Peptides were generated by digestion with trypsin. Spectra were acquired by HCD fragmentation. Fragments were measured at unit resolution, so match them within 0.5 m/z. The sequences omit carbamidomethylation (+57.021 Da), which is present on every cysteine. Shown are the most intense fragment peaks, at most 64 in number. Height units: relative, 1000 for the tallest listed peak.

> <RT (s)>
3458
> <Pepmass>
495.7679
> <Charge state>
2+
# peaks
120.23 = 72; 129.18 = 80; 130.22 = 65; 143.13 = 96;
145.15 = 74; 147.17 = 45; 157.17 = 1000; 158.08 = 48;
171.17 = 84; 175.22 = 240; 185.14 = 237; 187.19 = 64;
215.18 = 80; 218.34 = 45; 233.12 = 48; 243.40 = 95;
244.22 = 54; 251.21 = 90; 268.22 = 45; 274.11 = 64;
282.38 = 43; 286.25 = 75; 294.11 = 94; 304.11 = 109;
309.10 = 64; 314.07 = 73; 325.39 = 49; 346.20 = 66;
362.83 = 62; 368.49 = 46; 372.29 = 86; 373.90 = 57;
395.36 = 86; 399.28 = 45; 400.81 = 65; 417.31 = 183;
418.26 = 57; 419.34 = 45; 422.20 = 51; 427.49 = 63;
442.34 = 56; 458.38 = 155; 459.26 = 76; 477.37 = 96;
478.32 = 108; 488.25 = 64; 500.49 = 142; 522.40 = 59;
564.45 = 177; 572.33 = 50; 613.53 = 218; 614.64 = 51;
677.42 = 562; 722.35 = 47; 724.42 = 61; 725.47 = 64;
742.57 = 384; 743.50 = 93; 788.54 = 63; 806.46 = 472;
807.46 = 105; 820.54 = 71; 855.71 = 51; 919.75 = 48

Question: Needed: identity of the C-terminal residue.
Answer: Arginine, i.e. R.

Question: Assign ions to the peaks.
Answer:
175.22	y1 +R
304.11	y2 +E
417.31	y3 +I
564.45	y4 +M(+15.99)
677.42	y5 +L
806.46	y6 +E
185.14	b2 +AL
157.17	a2 or y1-H2O
418.26	y3 iso1
807.46	y6 iso1

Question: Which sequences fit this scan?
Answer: ALELM(+15.99)IER
Est. probability: 99%

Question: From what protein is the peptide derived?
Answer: Acyl-CoA dehydrogenase, putative (DR_A0196, Q9RYW0), residues 279 to 286.